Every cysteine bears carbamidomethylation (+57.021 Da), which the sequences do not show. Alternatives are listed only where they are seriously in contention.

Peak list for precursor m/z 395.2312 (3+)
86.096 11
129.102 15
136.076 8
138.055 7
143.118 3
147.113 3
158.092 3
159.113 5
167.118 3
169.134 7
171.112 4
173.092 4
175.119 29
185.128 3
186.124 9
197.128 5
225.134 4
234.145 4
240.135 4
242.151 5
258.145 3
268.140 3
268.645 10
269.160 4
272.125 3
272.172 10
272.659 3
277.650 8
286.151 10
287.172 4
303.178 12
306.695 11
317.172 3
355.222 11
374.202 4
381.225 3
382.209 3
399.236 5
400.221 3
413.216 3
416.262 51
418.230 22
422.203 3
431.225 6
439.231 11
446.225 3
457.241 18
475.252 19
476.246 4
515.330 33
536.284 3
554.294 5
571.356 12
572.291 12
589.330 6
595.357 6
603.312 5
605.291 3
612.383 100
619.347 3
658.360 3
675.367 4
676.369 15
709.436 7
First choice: GKTSTPPVLQR - almost certain
PTMs: none
Calculated mass: 1182.6721 Da
Precursor mass error: -0.3 ppm
Bond coverage: 9 of 10
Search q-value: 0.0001
Precursor neutral mass: 1182.672 Da
Order not shown by the fragments: G1-K2
Peak identities: 86.096 is imm L/I | 158.092 is y1-17 | 169.134 is int PV-28 | 175.119 is y1 | 186.124 is b2 | 197.128 is int PV | 242.151 is int LQ | 269.160 is b3-18 | 277.650 is b6-18^2+ | 286.151 is y2-17 | 287.172 is b3 | 303.178 is y2 | 306.695 is y5^2+ | 355.222 is y6^2+ | 374.202 is b4 | 399.236 is y3-17 | 416.262 is y3 | 418.230 is int KTST | 457.241 is b5-18 | 475.252 is b5 | 515.330 is y4 | 554.294 is b6-18 | 595.357 is y5-17 | 612.383 is y5 | 709.436 is y6

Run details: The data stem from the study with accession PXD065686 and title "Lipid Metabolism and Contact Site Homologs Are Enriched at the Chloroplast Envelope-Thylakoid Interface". This one is from Lathyrus oleraceus. Conditions of this sample: material: chloroplast membrane fraction; extract: sucrose gradient membrane fraction, in-gel tryptic digest. The peptides come from proteins digested with trypsin. Instrument used: Orbitrap Eclipse.